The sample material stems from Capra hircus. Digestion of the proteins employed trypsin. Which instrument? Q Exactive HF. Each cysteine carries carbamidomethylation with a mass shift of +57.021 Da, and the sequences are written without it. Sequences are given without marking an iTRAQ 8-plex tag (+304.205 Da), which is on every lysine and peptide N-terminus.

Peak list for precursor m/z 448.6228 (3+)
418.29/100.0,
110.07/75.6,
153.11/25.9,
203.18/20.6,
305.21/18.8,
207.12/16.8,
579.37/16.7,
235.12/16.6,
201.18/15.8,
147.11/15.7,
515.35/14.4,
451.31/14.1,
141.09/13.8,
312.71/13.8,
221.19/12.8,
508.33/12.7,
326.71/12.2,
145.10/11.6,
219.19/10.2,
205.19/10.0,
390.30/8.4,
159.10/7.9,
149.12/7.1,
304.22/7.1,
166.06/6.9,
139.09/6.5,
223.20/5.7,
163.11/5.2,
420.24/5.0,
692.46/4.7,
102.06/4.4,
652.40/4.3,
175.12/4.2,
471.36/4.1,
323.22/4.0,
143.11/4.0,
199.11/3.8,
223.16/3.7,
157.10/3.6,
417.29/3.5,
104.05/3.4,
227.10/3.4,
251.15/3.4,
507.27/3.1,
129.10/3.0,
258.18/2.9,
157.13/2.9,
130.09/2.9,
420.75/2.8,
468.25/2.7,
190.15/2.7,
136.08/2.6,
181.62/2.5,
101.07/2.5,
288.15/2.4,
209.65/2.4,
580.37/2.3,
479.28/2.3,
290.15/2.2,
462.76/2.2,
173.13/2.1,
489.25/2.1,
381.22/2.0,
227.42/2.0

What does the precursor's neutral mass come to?
1342.847 Da; that is (m/z − 1.00728) times 3.

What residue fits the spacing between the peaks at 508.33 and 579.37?
Delta = 71.04; match: alanine (A) (residue mass 71.04).

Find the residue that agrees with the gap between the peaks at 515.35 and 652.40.
The gap equals 137.05 and corresponds to histidine (H), which has a residue mass of 137.06.

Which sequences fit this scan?
IPHLAGK [0.99]

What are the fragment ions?
immonium H (110.07), internal PH-CO (207.12), internal PH (235.12), whole tag (305.21), b3^2 (326.71), a1 (390.30), b1 (418.29), y1 (451.31), y2 (508.33), b2 (515.35), y3 (579.37), b3 (652.40), y4 (692.46)

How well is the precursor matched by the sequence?
Calc. m/z 448.6255, error -6.0 ppm.

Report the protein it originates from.
SAM domain-containing protein (A0A8C2PFU5), residues 673 to 679 (shared; other genes: 2).